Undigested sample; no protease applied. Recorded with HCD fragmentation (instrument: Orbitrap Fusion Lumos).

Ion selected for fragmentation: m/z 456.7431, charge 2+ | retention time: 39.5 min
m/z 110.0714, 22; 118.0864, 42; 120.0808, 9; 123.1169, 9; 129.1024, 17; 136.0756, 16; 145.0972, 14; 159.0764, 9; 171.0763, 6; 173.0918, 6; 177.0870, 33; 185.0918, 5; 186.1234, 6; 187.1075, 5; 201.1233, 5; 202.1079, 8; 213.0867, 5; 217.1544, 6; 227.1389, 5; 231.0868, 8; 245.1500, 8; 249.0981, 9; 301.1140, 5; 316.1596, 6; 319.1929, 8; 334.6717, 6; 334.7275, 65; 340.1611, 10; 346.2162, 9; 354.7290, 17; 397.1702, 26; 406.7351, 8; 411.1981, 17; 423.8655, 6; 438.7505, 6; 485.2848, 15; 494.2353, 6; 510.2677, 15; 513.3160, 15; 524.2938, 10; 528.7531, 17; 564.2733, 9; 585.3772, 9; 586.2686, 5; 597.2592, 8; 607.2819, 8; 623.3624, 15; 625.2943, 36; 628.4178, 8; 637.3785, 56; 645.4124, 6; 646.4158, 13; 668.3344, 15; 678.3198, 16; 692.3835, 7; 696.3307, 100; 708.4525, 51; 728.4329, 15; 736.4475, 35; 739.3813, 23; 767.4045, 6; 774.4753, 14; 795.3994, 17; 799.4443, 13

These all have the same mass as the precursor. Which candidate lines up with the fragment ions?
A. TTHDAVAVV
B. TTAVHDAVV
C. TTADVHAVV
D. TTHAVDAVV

Answer: D

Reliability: 99%
Peaks accounted for:
y1 +V: 118.0864
y2 +V: 217.1544
b3 +TTH: 340.1611
b4 +A: 411.1981
b5 +V: 510.2677
b6 +D: 625.2943
b7 +A: 696.3307
b8 +V: 795.3994
b2-H2O: 185.0918
b6-H2O: 607.2819
b7-H2O: 678.3198
a7: 668.3344
a8: 767.4045
Imm-H: 110.0714